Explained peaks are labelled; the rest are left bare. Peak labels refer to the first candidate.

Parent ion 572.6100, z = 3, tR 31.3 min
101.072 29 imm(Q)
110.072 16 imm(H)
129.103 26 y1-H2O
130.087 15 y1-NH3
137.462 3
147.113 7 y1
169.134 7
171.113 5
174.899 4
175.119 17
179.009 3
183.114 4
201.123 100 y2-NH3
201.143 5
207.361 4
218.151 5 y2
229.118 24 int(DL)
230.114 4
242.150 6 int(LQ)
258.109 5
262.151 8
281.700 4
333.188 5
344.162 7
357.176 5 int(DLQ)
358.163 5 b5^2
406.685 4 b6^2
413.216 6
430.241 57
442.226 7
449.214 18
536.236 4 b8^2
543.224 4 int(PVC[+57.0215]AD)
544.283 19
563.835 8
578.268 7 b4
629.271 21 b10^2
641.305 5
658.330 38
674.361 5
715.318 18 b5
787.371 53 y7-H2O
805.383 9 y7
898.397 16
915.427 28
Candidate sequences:
1) [+42.0106]-RYESHPVC[+57.0215]ADLQAK 55%
2) other 45%
Neutral mass: 1714.808 Da

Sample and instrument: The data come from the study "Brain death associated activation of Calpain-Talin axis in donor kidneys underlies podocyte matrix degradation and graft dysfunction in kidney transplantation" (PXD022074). Sampled organism(s): Homo sapiens. Digestion of the proteins employed trypsin. Data were collected on Q Exactive HF.